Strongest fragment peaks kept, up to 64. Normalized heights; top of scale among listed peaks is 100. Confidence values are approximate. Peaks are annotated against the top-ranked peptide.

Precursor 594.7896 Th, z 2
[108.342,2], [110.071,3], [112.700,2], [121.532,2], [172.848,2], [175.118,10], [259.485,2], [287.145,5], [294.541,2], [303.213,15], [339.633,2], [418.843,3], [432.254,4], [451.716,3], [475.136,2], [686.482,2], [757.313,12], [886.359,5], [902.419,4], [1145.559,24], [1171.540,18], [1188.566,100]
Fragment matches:
1188.57: precursor+
303.21: y2+
757.31: b7+
175.12: y1+
287.15: b2+
886.36: b8+
432.25: y3+
902.42: y8+
451.72: y8++
First choice: (+43.01)-SRPNSGDEKR [35%]; or none of these [65%]
Neutral mass: 1187.565 Da

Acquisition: This one is from Homo sapiens. Experimental condition: strain: peripheral blood mononuclear cells; material: whole cell lysate; extract: affinity pull-down on immobilised UNC0965 (biotinylated UNC0638). Protease: trypsin. Instrument: Q Exactive. Processing: isotope clusters collapsed and converted to charge 1; other peaks left as measured.